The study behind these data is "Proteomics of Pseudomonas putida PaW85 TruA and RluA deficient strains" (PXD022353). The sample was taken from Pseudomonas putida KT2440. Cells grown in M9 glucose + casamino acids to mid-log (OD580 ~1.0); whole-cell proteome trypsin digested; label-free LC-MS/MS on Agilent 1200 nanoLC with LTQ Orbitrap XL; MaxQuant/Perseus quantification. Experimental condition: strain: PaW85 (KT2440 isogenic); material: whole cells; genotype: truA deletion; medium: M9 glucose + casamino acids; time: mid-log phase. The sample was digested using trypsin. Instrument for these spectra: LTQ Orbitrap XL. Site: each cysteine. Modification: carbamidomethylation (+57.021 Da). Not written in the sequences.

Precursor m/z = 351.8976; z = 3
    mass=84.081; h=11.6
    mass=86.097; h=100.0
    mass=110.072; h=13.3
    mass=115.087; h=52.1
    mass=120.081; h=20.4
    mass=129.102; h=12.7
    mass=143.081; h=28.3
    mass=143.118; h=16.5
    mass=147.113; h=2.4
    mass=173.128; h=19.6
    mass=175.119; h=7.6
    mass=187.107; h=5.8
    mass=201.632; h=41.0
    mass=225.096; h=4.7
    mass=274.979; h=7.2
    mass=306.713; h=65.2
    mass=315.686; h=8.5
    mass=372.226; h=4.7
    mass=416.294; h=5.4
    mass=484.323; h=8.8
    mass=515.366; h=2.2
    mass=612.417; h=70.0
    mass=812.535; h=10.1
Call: AAVSLPVIRK, probability 0.99
Elemental formula: C48H88N14O12
Calculated mass: 1052.6706 Da
Precursor error: +0.3 ppm
Explained intensity: 71%
Bond coverage: 6 of 9
Protein match: Indole-3-glycerol phosphate synthase (trpC, Q88QR6)
Peak labels: [(84.08, "immonium K-NH3"), (86.10, "immonium L/I"), (115.09, "a2"), (129.10, "y1-H2O"), (143.08, "b2"), (147.11, "y1"), (187.11, "int. VS"), (306.71, "y5++"), (416.29, "y3"), (515.37, "y4"), (612.42, "y5"), (812.54, "y7")]